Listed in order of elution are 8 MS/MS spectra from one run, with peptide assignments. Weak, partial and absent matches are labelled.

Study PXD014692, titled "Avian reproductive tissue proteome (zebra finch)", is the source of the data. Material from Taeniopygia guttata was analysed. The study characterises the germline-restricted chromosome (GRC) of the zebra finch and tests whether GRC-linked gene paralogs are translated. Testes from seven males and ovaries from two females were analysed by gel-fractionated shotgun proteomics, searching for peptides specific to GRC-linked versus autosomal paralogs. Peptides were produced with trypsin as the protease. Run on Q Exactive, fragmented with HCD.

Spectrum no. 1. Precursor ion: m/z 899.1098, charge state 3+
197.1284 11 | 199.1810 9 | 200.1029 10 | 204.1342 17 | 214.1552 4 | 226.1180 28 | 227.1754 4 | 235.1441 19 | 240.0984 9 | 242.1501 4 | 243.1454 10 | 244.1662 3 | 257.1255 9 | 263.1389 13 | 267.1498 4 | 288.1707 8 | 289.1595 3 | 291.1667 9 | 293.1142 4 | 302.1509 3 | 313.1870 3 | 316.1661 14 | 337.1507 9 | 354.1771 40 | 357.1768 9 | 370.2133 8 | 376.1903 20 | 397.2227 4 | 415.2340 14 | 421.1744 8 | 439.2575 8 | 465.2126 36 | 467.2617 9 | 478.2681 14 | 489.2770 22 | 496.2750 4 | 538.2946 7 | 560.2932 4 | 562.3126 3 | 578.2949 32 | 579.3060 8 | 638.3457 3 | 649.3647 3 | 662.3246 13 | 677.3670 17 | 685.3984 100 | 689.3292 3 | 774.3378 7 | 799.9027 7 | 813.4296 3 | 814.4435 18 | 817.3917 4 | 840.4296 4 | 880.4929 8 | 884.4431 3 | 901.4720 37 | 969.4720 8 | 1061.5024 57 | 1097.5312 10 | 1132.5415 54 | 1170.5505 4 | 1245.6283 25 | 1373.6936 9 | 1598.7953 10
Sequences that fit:
1. YVW(ox)LVYEQPQQLAC(cam)SEPVLSNR (confidence 0.90)
Ions assigned:
* 197.1284 = internal-PV
* 214.1552 = internal-QL-28
* 226.1180 = internal-QP
* 235.1441 = a_2
* 242.1501 = internal-QL
* 257.1255 = internal-QQ
* 263.1389 = b_2
* 288.1707 = internal-W(ox)L-28
* 289.1595 = y_2
* 293.1142 = internal-YE
* 302.1509 = internal-VW(ox)
* 313.1870 = internal-QLA
* 316.1661 = internal-W(ox)L
* 354.1771 = internal-QPQ
* 376.1903 = y_3
* 415.2340 = internal-VW(ox)L
* 421.1744 = internal-YEQ
* 439.2575 = internal-EPVL
* 465.2126 = b_3
* 467.2617 = internal-PQQL
* 489.2770 = y_4
* 538.2946 = internal-PQQLA
* 560.2932 = b_4-18
* 578.2949 = b_4
* 677.3670 = b_5
* 685.3984 = y_6
* 799.9027 = y_14^2
* 814.4435 = y_7
* 840.4296 = b_6
* 884.4431 = y_8-17
* 901.4720 = y_8
* 969.4720 = b_7
* 1061.5024 = y_9
* 1097.5312 = b_8
* 1132.5415 = y_10
* 1245.6283 = y_11
* 1373.6936 = y_12
* 1598.7953 = y_14

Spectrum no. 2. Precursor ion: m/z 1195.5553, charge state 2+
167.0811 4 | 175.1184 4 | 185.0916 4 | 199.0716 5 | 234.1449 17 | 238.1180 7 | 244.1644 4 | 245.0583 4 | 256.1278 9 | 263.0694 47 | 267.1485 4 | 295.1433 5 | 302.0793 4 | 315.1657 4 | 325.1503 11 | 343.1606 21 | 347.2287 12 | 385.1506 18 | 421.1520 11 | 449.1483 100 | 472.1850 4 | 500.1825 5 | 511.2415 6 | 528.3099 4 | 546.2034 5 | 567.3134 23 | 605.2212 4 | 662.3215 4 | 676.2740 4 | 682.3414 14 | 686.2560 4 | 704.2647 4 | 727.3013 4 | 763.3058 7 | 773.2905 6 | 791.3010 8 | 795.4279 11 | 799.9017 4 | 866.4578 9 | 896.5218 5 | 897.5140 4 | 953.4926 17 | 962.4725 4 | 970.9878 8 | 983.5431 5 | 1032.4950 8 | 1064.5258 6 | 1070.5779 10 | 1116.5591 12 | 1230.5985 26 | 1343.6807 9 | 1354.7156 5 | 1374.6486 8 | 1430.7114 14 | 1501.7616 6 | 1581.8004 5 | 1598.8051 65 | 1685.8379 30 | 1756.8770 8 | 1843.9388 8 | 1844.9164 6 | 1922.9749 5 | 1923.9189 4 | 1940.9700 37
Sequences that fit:
1. M(ox)DWPSASPASINYSALDGYLSK at M+1 (confidence 0.98)
From protein: YKT6 v-SNARE homolog (YKT6, A0A674GI50) | Protein positions: 108-129
Ions assigned:
* 167.0811 = internal-PS-18
* 185.0916 = internal-PS
* 199.0716 = b_2-64
* 234.1449 = y_2
* 238.1180 = internal-PSA-18
* 245.0583 = b_2-18
* 256.1278 = internal-PSA
* 263.0694 = b_2
* 315.1657 = internal-SIN
* 343.1606 = internal-PSAS
* 347.2287 = y_3
* 385.1506 = b_3-64
* 421.1520 = a_3
* 449.1483 = b_3
* 546.2034 = b_4
* 567.3134 = y_5
* 676.2740 = a_6
* 682.3414 = y_6
* 686.2560 = b_6-18
* 704.2647 = b_6
* 727.3013 = b_7-64
* 763.3058 = a_7
* 773.2905 = b_7-18
* 791.3010 = b_7
* 795.4279 = y_7
* 799.9017 = y_15^2
* 866.4578 = y_8
* 953.4926 = y_9
* 962.4725 = y_19-17^2
* 970.9878 = y_19^2
* 1116.5591 = y_10
* 1230.5985 = y_11
* 1343.6807 = y_12
* 1430.7114 = y_13
* 1501.7616 = y_14
* 1598.8051 = y_15
* 1685.8379 = y_16
* 1756.8770 = y_17
* 1923.9189 = y_19-17
* 1940.9700 = y_19

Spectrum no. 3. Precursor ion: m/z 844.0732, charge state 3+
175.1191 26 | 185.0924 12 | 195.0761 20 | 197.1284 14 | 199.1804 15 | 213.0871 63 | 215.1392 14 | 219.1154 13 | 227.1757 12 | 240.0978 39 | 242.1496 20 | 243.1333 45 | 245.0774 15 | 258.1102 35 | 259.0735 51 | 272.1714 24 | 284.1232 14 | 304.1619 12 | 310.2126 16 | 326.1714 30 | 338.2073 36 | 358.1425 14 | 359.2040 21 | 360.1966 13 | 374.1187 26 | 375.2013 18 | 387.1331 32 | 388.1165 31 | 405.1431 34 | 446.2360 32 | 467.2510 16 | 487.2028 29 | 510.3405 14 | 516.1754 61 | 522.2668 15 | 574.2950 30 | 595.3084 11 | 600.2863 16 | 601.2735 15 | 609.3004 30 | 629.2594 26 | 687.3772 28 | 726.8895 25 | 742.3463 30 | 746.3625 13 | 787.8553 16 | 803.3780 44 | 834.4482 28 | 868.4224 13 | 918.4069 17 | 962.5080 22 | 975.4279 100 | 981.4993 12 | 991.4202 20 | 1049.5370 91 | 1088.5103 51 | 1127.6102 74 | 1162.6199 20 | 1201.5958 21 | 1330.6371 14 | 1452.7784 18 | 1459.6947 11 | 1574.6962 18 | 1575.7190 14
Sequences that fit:
1. Q(deam)LLEQMVIDEELLGDGHSYSPR (confidence 0.80)
2. QLLEQ(deam)MVIDEELLGDGHSYSPR (confidence 0.05)
Ions assigned under the best match:
* 175.1191 = y_1
* 215.1392 = a_2
* 243.1333 = b_2
* 272.1714 = y_2
* 338.2073 = b_3-18
* 359.2040 = y_3
* 374.1187 = internal-DEE
* 467.2510 = b_4-18
* 487.2028 = internal-IDEE
* 522.2668 = y_4
* 595.3084 = b_5-18
* 609.3004 = y_5
* 746.3625 = y_6
* 787.8553 = y_14^2
* 803.3780 = y_7
* 918.4069 = y_8
* 975.4279 = y_9
* 1088.5103 = y_10
* 1201.5958 = y_11
* 1330.6371 = y_12
* 1574.6962 = y_14

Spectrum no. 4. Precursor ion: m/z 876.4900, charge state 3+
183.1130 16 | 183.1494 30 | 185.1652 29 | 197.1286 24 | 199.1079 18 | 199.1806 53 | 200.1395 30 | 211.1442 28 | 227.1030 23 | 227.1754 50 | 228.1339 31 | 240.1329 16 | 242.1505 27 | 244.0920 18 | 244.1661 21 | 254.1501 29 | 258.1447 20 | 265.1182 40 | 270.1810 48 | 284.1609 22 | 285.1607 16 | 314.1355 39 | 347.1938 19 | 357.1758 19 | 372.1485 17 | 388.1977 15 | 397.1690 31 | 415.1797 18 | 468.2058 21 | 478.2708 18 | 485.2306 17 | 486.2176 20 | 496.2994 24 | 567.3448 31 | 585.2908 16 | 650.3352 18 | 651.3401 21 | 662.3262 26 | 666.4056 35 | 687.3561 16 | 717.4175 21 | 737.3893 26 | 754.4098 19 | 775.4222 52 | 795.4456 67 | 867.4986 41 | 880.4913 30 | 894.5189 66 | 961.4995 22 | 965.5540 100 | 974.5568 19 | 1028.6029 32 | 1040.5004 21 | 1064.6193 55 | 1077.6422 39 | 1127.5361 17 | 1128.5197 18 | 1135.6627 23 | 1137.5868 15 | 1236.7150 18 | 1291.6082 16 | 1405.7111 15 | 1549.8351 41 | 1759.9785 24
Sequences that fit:
1. VGLIQNEIPLPTDTAVAVQ(deam)VAALHR at M+1 (confidence 0.75)
Ions assigned:
* 183.1494 = internal-IP-28
* 199.1079 = internal-PT
* 199.1806 = internal-LI-28
* 211.1442 = internal-IP
* 227.1754 = internal-LI
* 242.1505 = internal-IQ
* 244.0920 = internal-NE
* 270.1810 = b_3
* 314.1355 = internal-PTD
* 357.1758 = internal-NEI
* 486.2176 = internal-PTDTA
* 496.2994 = y_4
* 567.3448 = y_5
* 585.2908 = internal-PTDTAV
* 666.4056 = y_6
* 737.3893 = b_7-17
* 754.4098 = b_7
* 775.4222 = y_15^2
* 795.4456 = y_7
* 867.4986 = b_8
* 880.4913 = y_17^2
* 894.5189 = y_8
* 965.5540 = y_9
* 1064.6193 = y_10
* 1077.6422 = b_10
* 1135.6627 = y_11
* 1236.7150 = y_12
* 1549.8351 = y_15
* 1759.9785 = y_17

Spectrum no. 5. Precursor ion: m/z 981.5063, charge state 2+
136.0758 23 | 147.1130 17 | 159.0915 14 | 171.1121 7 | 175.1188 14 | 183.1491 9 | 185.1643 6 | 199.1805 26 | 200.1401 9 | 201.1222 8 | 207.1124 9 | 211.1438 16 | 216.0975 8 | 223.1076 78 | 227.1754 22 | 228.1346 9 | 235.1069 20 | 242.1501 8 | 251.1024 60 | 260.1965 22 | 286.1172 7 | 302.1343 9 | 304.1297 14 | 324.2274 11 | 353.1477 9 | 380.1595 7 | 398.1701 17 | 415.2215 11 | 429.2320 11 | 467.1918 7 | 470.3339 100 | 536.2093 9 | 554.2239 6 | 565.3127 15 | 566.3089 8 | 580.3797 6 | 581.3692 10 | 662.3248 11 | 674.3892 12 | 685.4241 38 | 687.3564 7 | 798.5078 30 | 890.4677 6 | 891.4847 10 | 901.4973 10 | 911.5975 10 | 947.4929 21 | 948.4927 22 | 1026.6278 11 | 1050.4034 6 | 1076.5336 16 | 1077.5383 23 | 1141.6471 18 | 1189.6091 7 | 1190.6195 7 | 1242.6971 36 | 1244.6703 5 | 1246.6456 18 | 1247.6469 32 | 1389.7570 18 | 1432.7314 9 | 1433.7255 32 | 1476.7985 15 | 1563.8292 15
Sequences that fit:
1. SYFSSFTDDIISQPLLK at M+1 (confidence 0.99)
From protein: Mitochondrial import receptor subunit TOM70 (TOMM70, H0ZTU1) | Protein positions: 235-251
Ions assigned:
* 136.0758 = imm(Y)
* 147.1130 = y_1
* 183.1491 = internal-PL-28
* 199.1805 = internal-II-28
* 201.1222 = internal-IS
* 207.1124 = internal-FS-28
* 211.1438 = internal-PL
* 216.0975 = internal-SQ
* 223.1076 = a_2
* 227.1754 = internal-II
* 235.1069 = internal-FS
* 251.1024 = b_2
* 260.1965 = y_2
* 324.2274 = internal-PLL
* 380.1595 = b_3-18
* 398.1701 = b_3
* 429.2320 = internal-DIIS
* 467.1918 = b_4-18
* 470.3339 = y_4
* 554.2239 = b_5-18
* 581.3692 = y_5-17
* 685.4241 = y_6
* 798.5078 = y_7
* 911.5975 = y_8
* 1026.6278 = y_9
* 1050.4034 = b_9
* 1141.6471 = y_10
* 1242.6971 = y_11
* 1389.7570 = y_12
* 1476.7985 = y_13
* 1563.8292 = y_14

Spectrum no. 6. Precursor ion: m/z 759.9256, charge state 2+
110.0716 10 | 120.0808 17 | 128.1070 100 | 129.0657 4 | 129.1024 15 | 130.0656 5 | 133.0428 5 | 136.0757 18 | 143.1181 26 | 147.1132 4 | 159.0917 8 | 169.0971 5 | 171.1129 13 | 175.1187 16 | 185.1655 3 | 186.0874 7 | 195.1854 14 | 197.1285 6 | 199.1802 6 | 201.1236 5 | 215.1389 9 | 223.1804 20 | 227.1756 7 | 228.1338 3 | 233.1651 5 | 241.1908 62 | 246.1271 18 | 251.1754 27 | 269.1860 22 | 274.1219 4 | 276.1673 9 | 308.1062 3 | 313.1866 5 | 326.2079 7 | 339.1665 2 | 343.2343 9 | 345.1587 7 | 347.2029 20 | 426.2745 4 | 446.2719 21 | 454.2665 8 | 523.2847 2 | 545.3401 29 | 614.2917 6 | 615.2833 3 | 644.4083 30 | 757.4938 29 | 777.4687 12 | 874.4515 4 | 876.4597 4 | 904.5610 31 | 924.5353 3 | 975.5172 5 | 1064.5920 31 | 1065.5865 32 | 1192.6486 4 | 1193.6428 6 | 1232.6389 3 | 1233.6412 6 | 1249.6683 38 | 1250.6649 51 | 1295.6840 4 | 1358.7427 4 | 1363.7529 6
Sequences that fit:
1. (carb)-LLGQC(cam)FLVVVATR (confidence 0.80)
Ions assigned:
* 120.0808 = imm(F)
* 129.1024 = a_1
* 133.0428 = imm(C(cam))
* 175.1187 = y_1
* 276.1673 = y_2
* 347.2029 = y_3
* 446.2719 = y_4
* 545.3401 = y_5
* 644.4083 = y_6
* 757.4938 = y_7
* 904.5610 = y_8
* 1064.5920 = y_9
* 1065.5865 = y_9 isotope
* 1192.6486 = y_10
* 1193.6428 = y_10 isotope
* 1232.6389 = y_11-17
* 1249.6683 = y_11
* 1250.6649 = y_11 isotope

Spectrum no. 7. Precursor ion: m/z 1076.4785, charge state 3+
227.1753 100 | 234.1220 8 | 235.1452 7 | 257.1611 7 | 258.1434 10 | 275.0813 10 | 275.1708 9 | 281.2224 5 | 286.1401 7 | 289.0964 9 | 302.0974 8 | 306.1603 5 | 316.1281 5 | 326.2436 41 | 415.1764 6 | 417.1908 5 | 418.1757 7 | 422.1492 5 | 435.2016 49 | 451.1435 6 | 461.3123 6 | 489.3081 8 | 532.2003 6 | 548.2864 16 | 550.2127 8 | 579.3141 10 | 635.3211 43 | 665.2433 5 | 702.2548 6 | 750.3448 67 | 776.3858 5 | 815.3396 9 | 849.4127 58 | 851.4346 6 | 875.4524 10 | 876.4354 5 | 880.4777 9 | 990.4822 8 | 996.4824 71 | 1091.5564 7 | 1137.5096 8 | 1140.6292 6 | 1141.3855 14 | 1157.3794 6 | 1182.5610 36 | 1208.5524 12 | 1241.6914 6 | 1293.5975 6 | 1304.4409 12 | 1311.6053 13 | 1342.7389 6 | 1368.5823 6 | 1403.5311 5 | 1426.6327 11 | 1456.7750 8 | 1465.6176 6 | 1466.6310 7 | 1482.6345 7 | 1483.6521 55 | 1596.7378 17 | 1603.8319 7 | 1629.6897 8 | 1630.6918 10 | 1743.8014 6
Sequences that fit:
1. ILVYN(deam)GDVDM(ox)AC(cam)NFLGDEWFVDSLC(cam)QK at M+2 (confidence 0.90)
From protein: Carboxypeptidase (CTSA, H0Z6V7) | Protein positions: 384-410
Ions assigned:
* 227.1753 = b_2
* 257.1611 = y_2-18
* 258.1434 = y_2-17
* 275.0813 = internal-C(cam)N
* 275.1708 = y_2
* 286.1401 = internal-LGD
* 289.0964 = internal-C(cam)Q
* 302.0974 = internal-GDE
* 316.1281 = internal-EW
* 326.2436 = b_3
* 417.1908 = y_3-18
* 418.1757 = y_3-17
* 422.1492 = internal-C(cam)NF
* 435.2016 = y_3
* 451.1435 = internal-YN(deam)GD
* 461.3123 = a_4
* 489.3081 = b_4
* 548.2864 = y_4
* 635.3211 = y_5
* 750.3448 = y_6
* 776.3858 = b_7
* 849.4127 = y_7
* 875.4524 = b_8
* 990.4822 = b_9
* 996.4824 = y_8
* 1137.5096 = b_10
* 1182.5610 = y_9
* 1208.5524 = b_11
* 1293.5975 = y_10-18
* 1311.6053 = y_10
* 1368.5823 = b_12
* 1426.6327 = y_11
* 1466.6310 = y_12-17
* 1482.6345 = b_13
* 1483.6521 = y_12
* 1596.7378 = y_13
* 1629.6897 = b_14
* 1630.6918 = b_14 isotope
* 1743.8014 = y_14

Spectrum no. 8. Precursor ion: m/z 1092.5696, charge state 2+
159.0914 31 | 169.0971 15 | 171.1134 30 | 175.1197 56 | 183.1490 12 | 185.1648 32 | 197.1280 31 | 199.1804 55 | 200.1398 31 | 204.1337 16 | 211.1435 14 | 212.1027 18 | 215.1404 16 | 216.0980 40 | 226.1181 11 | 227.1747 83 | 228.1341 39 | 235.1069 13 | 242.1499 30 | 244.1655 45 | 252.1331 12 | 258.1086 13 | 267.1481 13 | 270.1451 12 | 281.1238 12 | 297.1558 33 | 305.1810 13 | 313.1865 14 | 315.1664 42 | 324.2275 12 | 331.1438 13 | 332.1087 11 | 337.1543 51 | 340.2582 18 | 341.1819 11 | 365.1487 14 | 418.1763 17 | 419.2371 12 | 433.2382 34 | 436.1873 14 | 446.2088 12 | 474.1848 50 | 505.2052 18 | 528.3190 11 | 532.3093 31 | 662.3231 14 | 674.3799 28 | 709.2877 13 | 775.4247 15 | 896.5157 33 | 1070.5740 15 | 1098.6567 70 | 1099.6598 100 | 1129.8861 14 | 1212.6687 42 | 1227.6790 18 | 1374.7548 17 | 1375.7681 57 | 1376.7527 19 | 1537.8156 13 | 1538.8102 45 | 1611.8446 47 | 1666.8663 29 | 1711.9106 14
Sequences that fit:
1. VSQMAQYFEPLITAAVGAASK at M+2 (confidence 0.95)
From protein: Talin 1 (TLN1, H0YUF7) | Protein positions: 1747-1767
Ions assigned:
* 169.0971 = b_2-18
* 297.1558 = b_3-18
* 305.1810 = y_3
* 315.1664 = b_3
* 433.2382 = y_5
* 446.2088 = b_4
* 532.3093 = y_6
* 674.3799 = y_8
* 775.4247 = y_9
* 1098.6567 = y_12
* 1099.6598 = y_12 isotope
* 1227.6790 = y_13
* 1374.7548 = y_14
* 1375.7681 = y_14 isotope
* 1537.8156 = y_15
* 1538.8102 = y_15 isotope